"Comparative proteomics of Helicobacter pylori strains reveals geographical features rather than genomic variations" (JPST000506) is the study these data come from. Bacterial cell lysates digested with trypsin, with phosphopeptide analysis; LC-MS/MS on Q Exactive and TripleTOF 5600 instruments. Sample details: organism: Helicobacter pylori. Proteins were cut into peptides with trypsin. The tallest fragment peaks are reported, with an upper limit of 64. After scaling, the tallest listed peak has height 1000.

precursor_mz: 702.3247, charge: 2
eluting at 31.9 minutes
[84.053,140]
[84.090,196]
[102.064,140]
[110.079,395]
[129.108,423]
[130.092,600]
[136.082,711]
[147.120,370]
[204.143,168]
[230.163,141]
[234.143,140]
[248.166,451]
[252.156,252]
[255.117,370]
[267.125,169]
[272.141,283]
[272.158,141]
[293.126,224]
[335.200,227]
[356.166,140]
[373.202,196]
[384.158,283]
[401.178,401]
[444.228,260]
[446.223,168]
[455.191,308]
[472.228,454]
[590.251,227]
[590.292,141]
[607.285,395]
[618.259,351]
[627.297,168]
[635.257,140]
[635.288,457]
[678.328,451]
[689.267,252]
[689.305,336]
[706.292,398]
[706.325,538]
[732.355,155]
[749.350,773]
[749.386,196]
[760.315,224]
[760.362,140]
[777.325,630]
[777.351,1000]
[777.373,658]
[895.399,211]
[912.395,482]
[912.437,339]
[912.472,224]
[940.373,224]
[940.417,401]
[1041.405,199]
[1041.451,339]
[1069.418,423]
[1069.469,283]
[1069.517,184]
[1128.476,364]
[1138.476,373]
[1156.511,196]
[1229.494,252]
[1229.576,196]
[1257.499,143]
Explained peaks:
b7+ 777.351
b6+ 706.325
b5+ 635.288
y2+ 248.166
a6+ 678.328
b3+ 401.178
b8+ 940.417
a5+ 607.285
b10-H2O+ 1138.476
b5-NH3+ 618.259
b6-NH3+ 689.305
b4-NH3+ 455.191
b2+ 272.141
b3-NH3+ 384.158
b9+ 1069.469
y3+ 335.200
b7-NH3+ 760.315
b10+ 1156.511
y4-H2O+ 446.223
y5+ 627.297
Interpretation: RDEAYAAYESTK, 0.99
Formula: C60H90N16O23
Monoisotopic mass: 1402.6365 Da
Error: -1.2 ppm
Share of listed intensity explained: 36%
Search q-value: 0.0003
Protein: 36 kDa antigen (HP_1488, P94851)
Position in protein: 150-161
Observed mass: 1402.635 Da
Residues the ladder does not order: R1-D2, A4-Y5, T11-K12